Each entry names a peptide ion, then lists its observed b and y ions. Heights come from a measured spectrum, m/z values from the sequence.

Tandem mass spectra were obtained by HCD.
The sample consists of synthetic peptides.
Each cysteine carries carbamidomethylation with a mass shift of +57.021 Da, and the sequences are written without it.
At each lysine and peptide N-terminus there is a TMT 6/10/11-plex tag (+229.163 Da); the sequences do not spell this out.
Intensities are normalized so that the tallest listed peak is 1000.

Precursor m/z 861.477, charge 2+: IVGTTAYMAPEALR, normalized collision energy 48
175.119, 900 = y1
288.203, 70 = y2
343.254, 1000 = b1
359.240, 340 = y3
394.210, 80 = y7 2+
442.323, 310 = b2
488.283, 20 = y4
499.344, 210 = b3
585.336, 160 = y5
600.392, 200 = b4
656.373, 90 = y6
701.440, 270 = b5
772.477, 360 = b6
787.413, 30 = y7
935.540, 180 = b7
950.476, 30 = y8
1021.514, 60 = y9
1066.580, 30 = b8
1122.561, 30 = y10
1280.630, 20 = y12
1379.699, 30 = y13

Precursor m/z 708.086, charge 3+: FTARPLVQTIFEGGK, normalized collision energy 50
353.216, 174 = b4 2+
376.276, 348 = y1
377.239, 804 = b1
401.742, 87 = b5 2+
433.297, 261 = y2
458.284, 87 = b6 2+
478.286, 1000 = b2
490.319, 739 = y3
507.819, 65 = b7 2+
549.323, 717 = b3
571.848, 196 = b8 2+
619.361, 348 = y4
622.372, 87 = b9 2+
678.914, 22 = b10 2+
705.424, 130 = b4
766.430, 304 = y5
879.514, 43 = y6
915.561, 43 = b6
980.561, 43 = y7
1014.630, 65 = b7
1142.688, 22 = b8
1243.736, 43 = b9

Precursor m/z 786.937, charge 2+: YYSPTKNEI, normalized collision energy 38
393.234, 1000 = b1
556.297, 567 = b2
599.847, 216 = b6 2+
643.329, 595 = b3
656.869, 189 = b7 2+
721.390, 378 = b8 2+
732.445, 162 = y4
833.493, 81 = y5
841.429, 162 = b5
930.546, 676 = y6
1017.578, 378 = y7
1180.641, 324 = y8

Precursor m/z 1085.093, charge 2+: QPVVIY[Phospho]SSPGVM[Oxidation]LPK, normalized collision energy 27
358.229, 1000 = b1
376.276, 140 = y1
455.282, 30 = b2
473.328, 790 = y2
554.350, 400 = b3
586.413, 160 = y3
653.418, 340 = b4
733.448, 140 = y4
758.888, 30 = y11 2+
766.502, 200 = b5
906.483, 180 = y14 2+
986.591, 320 = y7
1009.532, 90 = b6
1160.655, 60 = y9
1183.596, 150 = b8
1403.684, 110 = y10
1436.739, 100 = b11
1516.768, 120 = y11
1583.774, 70 = b12
1615.837, 100 = y12
1696.858, 130 = b13
1811.958, 210 = y14

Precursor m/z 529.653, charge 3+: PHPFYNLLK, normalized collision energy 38
232.645, 80 = b2 2+
281.171, 110 = b3 2+
327.223, 10 = b1
354.705, 270 = b4 2+
376.276, 540 = y1
436.237, 100 = b5 2+
464.282, 1000 = b2
489.360, 580 = y2
493.258, 250 = b6 2+
549.800, 30 = b7 2+
561.335, 20 = b3
562.339, 10 = y7 2+
602.444, 160 = y3
708.403, 80 = b4
716.487, 150 = y4
871.466, 20 = b5
879.550, 100 = y5
985.509, 40 = b6
1026.619, 10 = y6

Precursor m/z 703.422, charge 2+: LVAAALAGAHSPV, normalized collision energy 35
215.139, 400 = y2
302.171, 170 = y3
343.254, 230 = b1
439.230, 90 = y4
442.323, 200 = b2
510.267, 10 = y5
513.360, 180 = b3
552.840, 660 = b10 2+
567.289, 20 = y6
584.397, 300 = b4
596.356, 780 = b11 2+
638.326, 20 = y7
644.882, 70 = b12 2+
655.434, 790 = b5
751.410, 10 = y8
768.518, 540 = b6
822.447, 10 = y9
839.555, 450 = b7
896.577, 690 = b8
967.614, 1000 = b9
1104.673, 40 = b10
1191.705, 30 = b11

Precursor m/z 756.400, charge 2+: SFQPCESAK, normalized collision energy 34
317.202, 280 = b1
376.276, 240 = y1
447.313, 100 = y2
460.739, 50 = y6 2+
464.271, 260 = b2
534.345, 230 = y3
592.329, 860 = b3
663.387, 80 = y4
823.418, 120 = y5
849.413, 30 = b5
920.471, 1000 = y6
978.455, 100 = b6
1048.529, 90 = y7
1065.487, 70 = b7
1136.524, 50 = b8
1195.598, 100 = y8

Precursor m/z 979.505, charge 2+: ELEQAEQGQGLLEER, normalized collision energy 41
175.119, 580 = y1
304.162, 470 = y2
359.213, 1000 = b1
433.204, 60 = y3
472.297, 330 = b2
546.288, 60 = y4
601.339, 430 = b3
659.372, 30 = y5
716.394, 90 = y6
729.398, 320 = b4
800.435, 190 = b5
844.452, 20 = y7
901.474, 110 = y8
929.478, 140 = b6
1029.532, 80 = y9
1057.536, 40 = b7
1114.558, 30 = b8
1158.575, 30 = y10
1229.612, 50 = y11
1242.616, 20 = b9
1299.638, 20 = b10
1357.671, 30 = y12
1486.713, 20 = y13
1599.797, 20 = y14
1783.891, 10 = b14

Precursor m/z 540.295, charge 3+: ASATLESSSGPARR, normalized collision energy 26
175.119, 340 = y1
250.159, 70 = y4 2+
278.669, 80 = y5 2+
301.207, 50 = b1
322.185, 60 = y6 2+
365.701, 60 = y7 2+
388.239, 40 = b2
409.217, 1000 = y8 2+
459.276, 70 = b3
473.739, 50 = y9 2+
499.310, 80 = y4
556.331, 80 = y5
560.324, 380 = b4
580.805, 30 = y11 2+
616.323, 30 = y12 2+
643.363, 70 = y6
659.839, 70 = y13 2+
673.408, 300 = b5
722.883, 460 = b13 2+
730.395, 30 = y7
802.451, 470 = b6
817.427, 60 = y8
889.483, 60 = b7
946.470, 30 = y9